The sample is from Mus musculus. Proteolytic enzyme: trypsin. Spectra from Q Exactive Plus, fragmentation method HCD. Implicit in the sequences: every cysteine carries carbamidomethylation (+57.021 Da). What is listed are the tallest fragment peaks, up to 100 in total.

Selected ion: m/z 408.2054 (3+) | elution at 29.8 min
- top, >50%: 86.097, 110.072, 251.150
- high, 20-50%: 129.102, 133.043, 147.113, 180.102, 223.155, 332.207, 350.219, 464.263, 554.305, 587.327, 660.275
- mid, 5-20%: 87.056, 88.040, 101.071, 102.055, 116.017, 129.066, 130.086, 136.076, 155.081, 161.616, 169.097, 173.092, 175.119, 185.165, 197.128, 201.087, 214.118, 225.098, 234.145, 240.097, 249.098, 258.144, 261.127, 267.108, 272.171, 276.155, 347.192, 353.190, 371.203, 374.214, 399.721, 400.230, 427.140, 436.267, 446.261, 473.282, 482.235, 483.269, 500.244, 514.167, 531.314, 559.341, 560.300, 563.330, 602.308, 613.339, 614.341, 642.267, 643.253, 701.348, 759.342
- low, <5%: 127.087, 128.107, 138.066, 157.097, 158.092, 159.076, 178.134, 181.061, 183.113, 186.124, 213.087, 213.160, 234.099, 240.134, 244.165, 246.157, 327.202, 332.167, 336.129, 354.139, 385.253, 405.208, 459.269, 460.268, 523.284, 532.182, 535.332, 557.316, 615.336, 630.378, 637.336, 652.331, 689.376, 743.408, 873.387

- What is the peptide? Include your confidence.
  HLVNVCEHSK, 99%

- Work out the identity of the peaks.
  Imm-L/I (86.097) | Imm-N (87.056) | Imm-E (102.055) | Imm-H (110.072) | y1-H2O (129.102) | y1-NH3 (130.086) | Imm-C(cam) (133.043) | y1 (147.113) | int LV-CO (185.165) | int VN-CO (186.124) | int LV (213.160) | int VN (214.118) | a2 (223.155) | int HS (225.098) | y2 (234.145) | int EH-H2O (249.098) | b2 (251.150) | int EH (267.108) | int LVN (327.202) | b3-H2O (332.207) | int EHS-H2O (336.129) | b3 (350.219) | y3-H2O (353.190) | int EHS (354.139) | y3 (371.203) | int CEH (427.140) | a4 (436.267) | b4 (464.263) | y4-H2O (482.235) | y4 (500.244) | int CEHS (514.167) | a5 (535.332) | b5 (563.330) | y5-H2O (642.267) | y5-NH3 (643.253) | y5 (660.275) | y6 (759.342) | y7 (873.387)

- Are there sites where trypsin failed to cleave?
  None present.

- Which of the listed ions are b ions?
  b2, b3, b4 and b5.

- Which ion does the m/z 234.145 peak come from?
  The peak at m/z 234.145 belongs to y2, i.e. the last 2 residues (SK), charge 1+.